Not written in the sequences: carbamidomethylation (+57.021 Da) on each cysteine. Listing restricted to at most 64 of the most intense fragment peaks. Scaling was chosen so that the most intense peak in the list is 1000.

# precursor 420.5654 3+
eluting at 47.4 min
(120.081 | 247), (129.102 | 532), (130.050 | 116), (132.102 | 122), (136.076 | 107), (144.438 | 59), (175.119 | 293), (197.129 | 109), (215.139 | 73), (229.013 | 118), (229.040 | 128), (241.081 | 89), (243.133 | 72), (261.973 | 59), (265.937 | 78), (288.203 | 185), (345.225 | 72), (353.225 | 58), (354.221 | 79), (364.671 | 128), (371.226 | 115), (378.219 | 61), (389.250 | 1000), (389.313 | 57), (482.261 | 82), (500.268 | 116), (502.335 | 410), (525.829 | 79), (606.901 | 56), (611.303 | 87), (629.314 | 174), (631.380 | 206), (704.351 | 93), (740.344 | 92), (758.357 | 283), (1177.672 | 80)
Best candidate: KELEEEITLR, probability 99%
PTMs: none | Precursor error: -2.0 ppm | Protein match: Rho-associated protein kinase 2 (ROCK2, O75116) | Protein positions: 482-491 | Neutral mass: 1258.674 Da | Order taken from the database: K1-L3
Peak identities:
389.250 → y3
502.335 → y4
175.119 → y1
758.357 → b6
631.380 → y5
288.203 → y2
629.314 → b5
500.268 → b4
371.226 → b3
197.129 → internal IT-H2O
740.344 → b6-H2O
611.303 → b5-H2O
482.261 → b4-H2O
215.139 → internal IT
243.133 → internal EL

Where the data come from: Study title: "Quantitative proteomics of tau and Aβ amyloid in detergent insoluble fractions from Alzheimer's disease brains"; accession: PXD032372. Sample species: Homo sapiens. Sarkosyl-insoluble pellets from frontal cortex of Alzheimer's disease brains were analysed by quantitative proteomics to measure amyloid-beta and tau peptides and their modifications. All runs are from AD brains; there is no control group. Sample details: material: frontal cortex; clinical group: Alzheimer's disease. Enzyme: Lys-N. Instrument: Orbitrap Eclipse (fragmentation by HCD).